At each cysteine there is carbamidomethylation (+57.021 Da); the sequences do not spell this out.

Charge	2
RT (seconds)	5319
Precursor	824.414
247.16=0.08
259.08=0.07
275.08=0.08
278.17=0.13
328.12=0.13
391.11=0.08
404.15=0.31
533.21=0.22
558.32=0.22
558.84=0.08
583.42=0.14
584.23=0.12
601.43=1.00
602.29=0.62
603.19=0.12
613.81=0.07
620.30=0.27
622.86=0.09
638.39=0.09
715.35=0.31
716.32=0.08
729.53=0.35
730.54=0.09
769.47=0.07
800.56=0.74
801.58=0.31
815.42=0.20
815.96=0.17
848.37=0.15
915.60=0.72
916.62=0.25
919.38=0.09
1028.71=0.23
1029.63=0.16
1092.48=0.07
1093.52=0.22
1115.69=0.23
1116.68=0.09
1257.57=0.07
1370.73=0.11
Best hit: (pyro)-QYEESLDAKPLLMK
Certainty: high, 99%
Molecular formula: C74H118N16O24S | Monoisotopic mass: 1646.8226 Da | Matched intensity: 79% | Bond coverage: 10 of 13 | Organism: Prymnesium parvum | Precursor neutral mass: 1646.813 Da | Order not shown by the fragments: Q1-Y2, P10-L11, M13-K14
Peaks accounted for:
247.16 → a2
275.08 → b2
278.17 → y2
391.11 → y3
404.15 → b3
533.21 → b4
558.32 → y10 2+
583.42 → y5-H2O
601.43 → y5
613.81 → y11-H2O 2+
620.30 → b5
622.86 → y11 2+
715.35 → b6-H2O
729.53 → y6
730.54 → y6 isotope
800.56 → y7
801.58 → y7 isotope
815.42 → prec-H2O 2+
848.37 → b7
915.60 → y8
916.62 → y8 isotope
919.38 → b8
1028.71 → y9
1029.63 → y9 isotope
1115.69 → y10
1116.68 → y10 isotope
1257.57 → b11
1370.73 → b12

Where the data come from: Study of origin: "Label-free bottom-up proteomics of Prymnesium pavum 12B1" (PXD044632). Taxonomy: Prymnesium parvum. Experimental condition: strain: 12B1; material: lyophilized cell pellet; extract: tryptic peptides (urea/SDS lysate). Proteins were cut into peptides with trypsin. Mass spectrometer: Orbitrap Fusion. Fragmentation method: CID. Low-resolution MS/MS; allow 0.5 m/z on fragment masses.